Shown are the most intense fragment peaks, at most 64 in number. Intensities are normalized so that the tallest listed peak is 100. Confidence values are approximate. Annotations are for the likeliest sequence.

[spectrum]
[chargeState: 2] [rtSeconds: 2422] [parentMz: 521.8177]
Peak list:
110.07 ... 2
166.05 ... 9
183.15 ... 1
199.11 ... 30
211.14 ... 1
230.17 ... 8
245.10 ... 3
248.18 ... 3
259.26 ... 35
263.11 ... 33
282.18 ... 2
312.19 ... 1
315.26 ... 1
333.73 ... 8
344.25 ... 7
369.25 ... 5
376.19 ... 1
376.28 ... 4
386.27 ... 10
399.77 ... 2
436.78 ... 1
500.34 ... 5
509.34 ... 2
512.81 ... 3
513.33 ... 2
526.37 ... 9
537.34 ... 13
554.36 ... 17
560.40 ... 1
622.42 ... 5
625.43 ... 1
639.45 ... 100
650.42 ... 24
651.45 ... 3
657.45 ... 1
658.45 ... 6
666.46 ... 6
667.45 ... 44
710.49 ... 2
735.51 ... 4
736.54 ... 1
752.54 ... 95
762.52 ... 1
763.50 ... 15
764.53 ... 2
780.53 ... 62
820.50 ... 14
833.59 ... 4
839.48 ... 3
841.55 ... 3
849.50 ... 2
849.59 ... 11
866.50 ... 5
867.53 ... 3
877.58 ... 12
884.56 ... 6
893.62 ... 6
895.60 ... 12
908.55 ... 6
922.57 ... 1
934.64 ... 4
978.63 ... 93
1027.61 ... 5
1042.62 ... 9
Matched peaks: 639.45 is a4, 752.54 is a5, 780.53 is b5, 667.45 is b4, 263.11 is y2, 199.11 is y2-CH4SO, 650.42 is b4-NH3, 554.36 is b3, 763.50 is b5-NH3, 537.34 is b3-NH3, 877.58 is b6, 849.59 is a6, 386.27 is b1, 166.05 is y1, 526.37 is a3, 230.17 is tag ion, 512.81 is precursor-H2O²⁺, 245.10 is y2-H2O, 282.18 is internal PAI, 312.19 is y3-CH4SO, 376.19 is y3, 762.52 is b5-H2O
Candidate: [TMT6plex]-RPAILPM[Oxidation]
Reliability: confident
PTMs: a TMT 6/10/11-plex tag on the N-terminus and oxidation on M7 | Chemical formula: C44[13C]4H84N11[15N]O11S | Monoisotopic mass: 1041.6208 Da | Backbone bonds with an ion: 5 of 6 | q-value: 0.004 | Organism: Bacillus subtilis | Stretches of unproven order: P2-A3

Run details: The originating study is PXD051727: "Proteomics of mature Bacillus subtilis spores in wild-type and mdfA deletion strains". Organism(s): Bacillus subtilis PY79. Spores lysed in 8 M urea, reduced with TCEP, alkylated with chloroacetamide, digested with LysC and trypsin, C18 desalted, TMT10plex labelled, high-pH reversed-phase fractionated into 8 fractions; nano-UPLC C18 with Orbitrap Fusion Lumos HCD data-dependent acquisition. The sample: strain: PY79; material: mature spores; extract: high pH reversed-phase peptide fraction; fraction: 5. Cleavage enzyme: trypsin.